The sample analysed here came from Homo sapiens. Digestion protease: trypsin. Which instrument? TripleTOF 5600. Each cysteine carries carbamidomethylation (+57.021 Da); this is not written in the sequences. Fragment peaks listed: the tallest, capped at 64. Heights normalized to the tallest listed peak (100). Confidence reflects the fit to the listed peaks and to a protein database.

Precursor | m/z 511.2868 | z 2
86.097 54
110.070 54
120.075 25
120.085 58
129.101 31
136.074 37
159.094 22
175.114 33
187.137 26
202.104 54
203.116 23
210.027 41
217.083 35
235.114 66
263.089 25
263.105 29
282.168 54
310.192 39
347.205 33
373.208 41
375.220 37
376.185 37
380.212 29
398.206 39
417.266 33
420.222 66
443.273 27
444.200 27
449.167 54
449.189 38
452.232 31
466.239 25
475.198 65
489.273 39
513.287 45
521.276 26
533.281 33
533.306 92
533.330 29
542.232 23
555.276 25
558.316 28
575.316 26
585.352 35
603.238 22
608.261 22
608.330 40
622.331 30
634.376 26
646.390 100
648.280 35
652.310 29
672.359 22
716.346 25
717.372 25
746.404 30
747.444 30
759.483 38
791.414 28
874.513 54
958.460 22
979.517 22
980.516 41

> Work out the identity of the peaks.
m/z 86.10: L/I immonium
m/z 202.10: y4-NH3^2
m/z 263.11: b2
m/z 376.19: b3
m/z 420.22: y4
m/z 489.27: b4
m/z 533.31: y5
m/z 646.39: y6
m/z 759.48: y7
m/z 874.51: y8

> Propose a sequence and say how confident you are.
{"FDLLISSAR": 0.99}

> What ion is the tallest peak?
m/z 646.390 is identified as y6, representing the last 6 residues (LISSAR), charge 1+.

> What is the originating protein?
Glucocorticoid modulatory element-binding protein 1 (GMEB1, Q9Y692), residues 183 to 191.

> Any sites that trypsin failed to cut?
No site was missed.

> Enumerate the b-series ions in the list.
b2, b3 and b4.